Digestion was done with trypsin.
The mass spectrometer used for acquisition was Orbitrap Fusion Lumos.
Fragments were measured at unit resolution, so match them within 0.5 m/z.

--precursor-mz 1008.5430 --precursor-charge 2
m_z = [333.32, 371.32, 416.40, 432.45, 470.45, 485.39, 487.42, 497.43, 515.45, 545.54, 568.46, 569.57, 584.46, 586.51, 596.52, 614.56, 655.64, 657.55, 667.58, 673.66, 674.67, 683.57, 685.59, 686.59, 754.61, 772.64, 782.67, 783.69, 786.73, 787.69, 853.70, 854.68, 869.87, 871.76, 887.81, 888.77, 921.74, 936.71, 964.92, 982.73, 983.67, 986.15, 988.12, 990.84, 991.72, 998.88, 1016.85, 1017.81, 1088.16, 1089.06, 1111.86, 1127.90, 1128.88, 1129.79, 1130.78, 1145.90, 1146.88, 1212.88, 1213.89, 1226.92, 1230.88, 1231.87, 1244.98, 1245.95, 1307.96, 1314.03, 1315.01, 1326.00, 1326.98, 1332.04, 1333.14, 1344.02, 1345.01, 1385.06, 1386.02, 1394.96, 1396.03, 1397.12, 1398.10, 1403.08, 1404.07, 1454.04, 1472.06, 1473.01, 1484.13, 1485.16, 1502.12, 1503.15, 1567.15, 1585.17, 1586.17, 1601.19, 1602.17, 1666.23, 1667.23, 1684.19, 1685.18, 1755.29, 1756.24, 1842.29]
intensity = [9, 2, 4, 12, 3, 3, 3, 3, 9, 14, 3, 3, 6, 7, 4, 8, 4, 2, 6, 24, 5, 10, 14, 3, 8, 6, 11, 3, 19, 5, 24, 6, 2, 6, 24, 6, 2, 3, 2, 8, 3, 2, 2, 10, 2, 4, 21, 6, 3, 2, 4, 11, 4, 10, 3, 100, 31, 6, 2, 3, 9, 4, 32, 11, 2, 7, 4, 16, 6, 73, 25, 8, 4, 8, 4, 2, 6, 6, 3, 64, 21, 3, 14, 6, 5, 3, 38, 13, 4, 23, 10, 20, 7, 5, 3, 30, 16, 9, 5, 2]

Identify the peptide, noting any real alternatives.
{"AGMGVVVASVEETLQIVASR": "near certain, 99%"}

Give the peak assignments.
333.32: y3; 432.45: y4; 545.54: y5; 673.66: y6; 786.73: y7; 887.81: y8; 1016.85: y9; 1145.90: y10; 1244.98: y11; 1332.04: y12; 1403.08: y13; 1502.12: y14; 1601.19: y15; 416.40: b5; 515.45: b6; 614.56: b7; 685.59: b8; 772.64: b9; 871.76: b10; 1129.79: b12; 1230.88: b13; 1344.02: b14; 1472.06: b15; 1585.17: b16; 1684.19: b17; 1755.29: b18; 1842.29: b19; 655.64: y6-18; 869.87: y8-18; 998.88: y9-18; 1127.90: y10-18; 1226.92: y11-18; 1314.03: y12-18; 1385.06: y13-18; 1484.13: y14-18; 497.43: b6-18; 596.52: b7-18; 667.58: b8-18; 754.61: b9-18; 853.70: b10-18; 982.73: b11-18; 1111.86: b12-18; 1212.88: b13-18; 1326.00: b14-18; 1454.04: b15-18; 1567.15: b16-18; 1666.23: b17-18; 674.67: y6 M+1; 686.59: b8 M+1; 787.69: y7 M+1; 854.68: b10-18 M+1; 888.77: y8 M+1; 983.67: b11-18 M+1; 1017.81: y9 M+1; 1130.78: b12 M+1; 1146.88: y10 M+1; 1213.89: b13-18 M+1; 1231.87: b13 M+1; 1245.95: y11 M+1; 1326.98: b14-18 M+1; 1333.14: y12 M+1; 1345.01: b14 M+1; 1404.07: y13 M+1; 1473.01: b15 M+1; 1503.15: y14 M+1; 1586.17: b16 M+1; 1602.17: y15 M+1; 1685.18: b17 M+1; 1756.24: b18 M+1

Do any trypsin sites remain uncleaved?
No site was missed.

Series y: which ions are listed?
y3, y4, y5, y6, y7, y8, y9, y10, y11, y12, y13, y14 and y15.